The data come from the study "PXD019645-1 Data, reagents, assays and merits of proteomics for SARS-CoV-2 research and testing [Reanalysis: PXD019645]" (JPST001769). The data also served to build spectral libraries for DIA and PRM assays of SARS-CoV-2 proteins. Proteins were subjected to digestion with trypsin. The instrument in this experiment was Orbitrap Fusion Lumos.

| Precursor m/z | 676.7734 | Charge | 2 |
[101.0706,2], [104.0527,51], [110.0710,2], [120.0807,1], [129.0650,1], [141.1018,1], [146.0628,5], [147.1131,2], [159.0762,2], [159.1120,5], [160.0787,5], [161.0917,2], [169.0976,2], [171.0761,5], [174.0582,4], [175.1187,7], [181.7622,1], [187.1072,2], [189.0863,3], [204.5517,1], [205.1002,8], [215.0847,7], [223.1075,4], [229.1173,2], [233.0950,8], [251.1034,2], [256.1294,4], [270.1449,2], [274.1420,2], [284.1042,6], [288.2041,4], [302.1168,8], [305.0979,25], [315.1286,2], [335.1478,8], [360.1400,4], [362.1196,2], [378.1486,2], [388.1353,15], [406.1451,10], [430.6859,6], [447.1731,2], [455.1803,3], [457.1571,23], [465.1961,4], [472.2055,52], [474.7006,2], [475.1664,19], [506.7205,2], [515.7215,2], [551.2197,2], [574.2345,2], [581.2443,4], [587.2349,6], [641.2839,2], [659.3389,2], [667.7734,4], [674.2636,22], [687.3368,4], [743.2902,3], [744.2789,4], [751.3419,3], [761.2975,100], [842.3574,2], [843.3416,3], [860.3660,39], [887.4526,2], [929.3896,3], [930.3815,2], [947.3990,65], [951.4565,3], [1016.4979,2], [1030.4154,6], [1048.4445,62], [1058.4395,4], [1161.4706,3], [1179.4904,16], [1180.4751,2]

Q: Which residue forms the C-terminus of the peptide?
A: R, that is, arginine.

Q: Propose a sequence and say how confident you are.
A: [Acetyl]-MMTSVSSDHC[Carbamidomethyl]R
Match confidence: 0.99

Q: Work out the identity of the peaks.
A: 761.30 -> y6; 947.40 -> y8; 1048.44 -> y9; 472.21 -> y3; 104.05 -> Imm-M; 860.37 -> y7; 305.10 -> b2; 674.26 -> y5; 475.17 -> b4-H2O; 1179.49 -> y10; 388.14 -> b3-H2O; 406.15 -> b3; 205.10 -> int. MT-CO; 233.10 -> int. MT; 335.15 -> y2; 215.08 -> int. MT-H2O; 175.12 -> y1; 430.69 -> y7++; 587.23 -> y4; 171.08 -> int. TS-H2O; 159.11 -> int. SV-CO; 146.06 -> a1; 581.24 -> y10-H2O++; 465.20 -> y8-H2O++; 744.28 -> y6-NH3; 667.77 -> prec-H2O++; 174.06 -> b1; 929.39 -> y8-H2O; 743.29 -> y6-H2O; 189.09 -> int. TS; 455.18 -> y3-NH3; 1161.47 -> y10-H2O; 843.34 -> y7-NH3; 110.07 -> Imm-H; 187.11 -> int. SV; 378.15 -> a3; 161.09 -> int. TS-CO; 842.36 -> y7-H2O; 574.23 -> b5-H2O; 515.72 -> y9-H2O++; 169.10 -> int. SV-H2O

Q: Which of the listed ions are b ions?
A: b1, b2 and b3.

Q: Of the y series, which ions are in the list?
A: y1, y2, y3, y4, y5, y6, y7, y8, y9 and y10.

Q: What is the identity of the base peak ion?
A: m/z 761.2975 is due to y6, that is, the last 6 residues (SSDHCR), charge 1+.